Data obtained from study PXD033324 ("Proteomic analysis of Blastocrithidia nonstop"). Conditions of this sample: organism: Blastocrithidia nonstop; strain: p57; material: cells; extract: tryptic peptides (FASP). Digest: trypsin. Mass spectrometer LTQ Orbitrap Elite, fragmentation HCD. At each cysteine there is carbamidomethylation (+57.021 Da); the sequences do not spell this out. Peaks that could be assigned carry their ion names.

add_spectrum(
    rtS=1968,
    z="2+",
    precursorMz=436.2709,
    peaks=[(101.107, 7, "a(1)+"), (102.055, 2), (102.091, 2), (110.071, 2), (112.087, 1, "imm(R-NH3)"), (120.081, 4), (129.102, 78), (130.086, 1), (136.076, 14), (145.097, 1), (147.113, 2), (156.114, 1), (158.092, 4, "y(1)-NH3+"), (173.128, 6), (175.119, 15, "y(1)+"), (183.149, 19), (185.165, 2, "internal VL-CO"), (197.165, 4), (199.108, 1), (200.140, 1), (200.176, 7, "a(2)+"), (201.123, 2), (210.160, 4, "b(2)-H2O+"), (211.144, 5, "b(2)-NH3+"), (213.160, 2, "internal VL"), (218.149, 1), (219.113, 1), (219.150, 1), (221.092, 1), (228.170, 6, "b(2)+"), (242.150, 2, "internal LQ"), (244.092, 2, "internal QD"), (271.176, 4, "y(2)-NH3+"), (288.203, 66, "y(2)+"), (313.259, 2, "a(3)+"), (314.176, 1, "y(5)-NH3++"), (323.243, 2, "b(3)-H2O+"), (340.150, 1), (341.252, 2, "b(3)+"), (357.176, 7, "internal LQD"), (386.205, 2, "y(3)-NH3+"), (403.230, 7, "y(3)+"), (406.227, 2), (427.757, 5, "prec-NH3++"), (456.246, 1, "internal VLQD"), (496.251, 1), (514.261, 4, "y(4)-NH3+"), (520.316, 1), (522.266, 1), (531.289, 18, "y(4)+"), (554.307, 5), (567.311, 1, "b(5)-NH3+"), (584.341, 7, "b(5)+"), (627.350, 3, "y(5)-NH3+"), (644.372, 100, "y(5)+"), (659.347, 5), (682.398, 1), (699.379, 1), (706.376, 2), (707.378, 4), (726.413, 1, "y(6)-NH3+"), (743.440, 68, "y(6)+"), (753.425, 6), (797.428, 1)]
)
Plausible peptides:
1. KVLQDLR (confident, 99%)
Chemical formula: C38H70N12O11 | Precursor mass error: -1.7 ppm | Backbone bonds with an ion: 6 of 6 | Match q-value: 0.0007 | Precursor neutral mass: 870.527 Da | Order taken from the database: none